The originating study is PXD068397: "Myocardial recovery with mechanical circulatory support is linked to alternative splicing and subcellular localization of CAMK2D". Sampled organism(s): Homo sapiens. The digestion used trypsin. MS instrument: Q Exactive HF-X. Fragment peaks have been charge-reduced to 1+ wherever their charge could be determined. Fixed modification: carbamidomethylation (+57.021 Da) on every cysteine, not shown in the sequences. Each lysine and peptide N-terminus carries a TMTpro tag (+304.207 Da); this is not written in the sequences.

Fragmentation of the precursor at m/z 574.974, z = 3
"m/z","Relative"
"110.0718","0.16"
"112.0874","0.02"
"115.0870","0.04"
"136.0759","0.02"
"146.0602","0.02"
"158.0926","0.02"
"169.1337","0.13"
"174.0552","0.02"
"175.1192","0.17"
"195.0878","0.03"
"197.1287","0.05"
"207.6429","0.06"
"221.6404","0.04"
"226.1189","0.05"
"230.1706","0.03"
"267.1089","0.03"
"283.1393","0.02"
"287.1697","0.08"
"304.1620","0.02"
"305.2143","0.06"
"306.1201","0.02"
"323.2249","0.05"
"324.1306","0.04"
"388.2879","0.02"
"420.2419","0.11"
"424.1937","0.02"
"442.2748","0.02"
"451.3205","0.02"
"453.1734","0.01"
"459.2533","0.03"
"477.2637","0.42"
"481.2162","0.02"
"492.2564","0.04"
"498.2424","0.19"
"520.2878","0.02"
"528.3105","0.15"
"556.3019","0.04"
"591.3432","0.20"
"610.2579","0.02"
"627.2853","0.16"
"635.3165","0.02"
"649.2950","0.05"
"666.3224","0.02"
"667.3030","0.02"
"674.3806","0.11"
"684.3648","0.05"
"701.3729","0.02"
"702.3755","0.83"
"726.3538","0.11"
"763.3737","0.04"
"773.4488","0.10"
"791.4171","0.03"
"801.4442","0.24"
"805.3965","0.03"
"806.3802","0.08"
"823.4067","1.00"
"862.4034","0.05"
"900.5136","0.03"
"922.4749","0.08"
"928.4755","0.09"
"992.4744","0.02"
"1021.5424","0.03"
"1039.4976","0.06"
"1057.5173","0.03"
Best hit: DGPQVVPVEGHER, near certain
Modifications: only the fixed ones
Formula: C68[13C]7H120N20[15N]2O24
Bond coverage: 10 of 12
Organism: Homo sapiens
Explained peaks:
m/z 823.4067: y7
m/z 702.3755: b4
m/z 477.2637: b2
m/z 801.4442: b5
m/z 498.2424: y4
m/z 175.1192: y1
m/z 627.2853: y5
m/z 110.0718: immonium H
m/z 169.1337: int VP-CO
m/z 420.2419: b1
m/z 726.3538: y6
m/z 674.3806: a4
m/z 773.4488: a5
m/z 922.4749: y8
m/z 806.3802: y7-NH3
m/z 305.2143: whole tag
m/z 226.1189: int PQ
m/z 649.2950: int PVEGHE
m/z 684.3648: b4-H2O
m/z 197.1287: int VP
m/z 324.1306: int EGH
m/z 556.3019: b3-H2O
m/z 1021.5424: y9
m/z 195.0878: int GH
m/z 267.1089: int HE
m/z 459.2533: b2-H2O
m/z 900.5136: b6
m/z 805.3965: y7-H2O
m/z 481.2162: y4-NH3
m/z 158.0926: y1-NH3
m/z 283.1393: int GPQ
m/z 424.1937: y3-NH3
m/z 304.1620: y2
m/z 701.3729: b11-H2O^2+
m/z 610.2579: y5-NH3
m/z 112.0874: immonium R-NH3
m/z 306.1201: int EGH-H2O
m/z 453.1734: int EGHE